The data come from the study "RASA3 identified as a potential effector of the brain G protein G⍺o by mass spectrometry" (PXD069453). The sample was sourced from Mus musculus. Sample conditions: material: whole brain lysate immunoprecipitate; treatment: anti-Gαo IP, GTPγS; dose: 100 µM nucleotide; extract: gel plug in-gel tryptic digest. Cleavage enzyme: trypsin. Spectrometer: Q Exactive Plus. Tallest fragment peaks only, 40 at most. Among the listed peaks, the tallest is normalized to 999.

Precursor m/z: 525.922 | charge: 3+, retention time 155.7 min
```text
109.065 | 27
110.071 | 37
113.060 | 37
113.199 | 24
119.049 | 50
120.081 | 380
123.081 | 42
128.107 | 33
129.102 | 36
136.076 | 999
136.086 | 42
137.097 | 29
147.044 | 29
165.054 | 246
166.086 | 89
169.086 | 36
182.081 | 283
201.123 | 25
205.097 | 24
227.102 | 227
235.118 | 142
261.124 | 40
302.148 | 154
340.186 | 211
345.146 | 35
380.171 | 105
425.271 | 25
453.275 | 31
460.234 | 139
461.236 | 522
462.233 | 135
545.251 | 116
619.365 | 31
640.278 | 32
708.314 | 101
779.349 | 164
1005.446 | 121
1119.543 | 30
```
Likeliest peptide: HPYFYAPELLYY (confidence 99%)
Modifications: none
Matched intensity: 61%
Cleavages seen: 7 of 11
Measured neutral mass: 1574.744 Da
Cleavage: one end was not made by the enzyme
Stretches of unproven order: H1-P2, Y3-F4, P7-E8
Ions assigned: 136.076 = imm. Y, 120.081 = imm. F, 182.081 = y1, 227.102 = internal PE, 340.186 = internal PEL, 779.349 = b6, 235.118 = b2, 1005.446 = b8, 545.251 = b4, 380.171 = b3-H2O, 708.314 = b5, 261.124 = internal PY, 110.071 = imm. H, 345.146 = y2